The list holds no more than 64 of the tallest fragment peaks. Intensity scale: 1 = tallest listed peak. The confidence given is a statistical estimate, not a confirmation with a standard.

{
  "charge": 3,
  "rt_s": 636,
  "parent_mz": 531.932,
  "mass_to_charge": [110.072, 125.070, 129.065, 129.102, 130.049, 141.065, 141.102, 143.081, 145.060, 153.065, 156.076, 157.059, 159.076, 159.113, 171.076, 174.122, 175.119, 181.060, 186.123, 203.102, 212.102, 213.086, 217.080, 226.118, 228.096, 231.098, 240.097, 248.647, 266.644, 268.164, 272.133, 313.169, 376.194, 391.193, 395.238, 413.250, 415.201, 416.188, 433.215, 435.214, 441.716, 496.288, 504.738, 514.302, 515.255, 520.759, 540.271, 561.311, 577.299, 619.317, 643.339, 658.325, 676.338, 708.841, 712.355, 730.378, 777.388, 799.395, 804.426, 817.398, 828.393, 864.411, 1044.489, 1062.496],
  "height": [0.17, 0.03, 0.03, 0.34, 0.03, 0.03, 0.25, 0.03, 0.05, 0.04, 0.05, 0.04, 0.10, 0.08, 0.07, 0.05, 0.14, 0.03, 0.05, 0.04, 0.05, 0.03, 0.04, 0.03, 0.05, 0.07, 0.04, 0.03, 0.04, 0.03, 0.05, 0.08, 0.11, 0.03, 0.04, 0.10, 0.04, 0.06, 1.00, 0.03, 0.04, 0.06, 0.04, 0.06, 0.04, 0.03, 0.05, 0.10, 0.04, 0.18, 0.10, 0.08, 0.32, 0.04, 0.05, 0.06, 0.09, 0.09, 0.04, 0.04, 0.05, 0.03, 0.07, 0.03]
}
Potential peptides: {"[+57.0215]-KVQTESSTGSVGSNR": "75%", "K[+57.0215]VQTESSTGSVGSNR": "10%", "something unlisted": "15%"}
Too few site-determining ions to place the modification firmly.
Precursor neutral mass: 1592.774 Da
Labelled peaks for the first candidate: internal TG-H2O at 141.07; internal GS at 145.06; internal TG at 159.08; y1 at 175.12; b1 at 186.12; internal TE-CO at 203.10; internal TE-H2O at 213.09; internal ES at 217.08; internal TE at 231.10; b4-H2O²⁺ at 248.65; y5²⁺ at 266.64; b2-NH3 at 268.16; y2-NH3 at 272.13; b5-H2O²⁺ at 313.17; y3 at 376.19; b3-H2O at 395.24; b3 at 413.25; y4-H2O at 415.20; y4-NH3 at 416.19; y4 at 433.22; b4-H2O at 496.29; b4 at 514.30; y5-NH3 at 515.26; y6 at 619.32; b5 at 643.34; y7-H2O at 658.33; y7 at 676.34; b6-H2O at 712.36; b6 at 730.38; y8 at 777.39; b7-H2O at 799.40; b7 at 817.40; y9 at 864.41; b10-H2O at 1044.49; b10 at 1062.50

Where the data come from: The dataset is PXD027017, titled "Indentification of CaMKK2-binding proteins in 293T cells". Sample source (organism): Homo sapiens. Conditions of this sample: strain: HEK293T; material: cells; genotype: Flag empty vector; treatment: pull-down control (Flag empty vector); extract: anti-Flag immunoprecipitate. Digestion protease: trypsin. Precursors were fragmented using HCD; instrument: Q Exactive.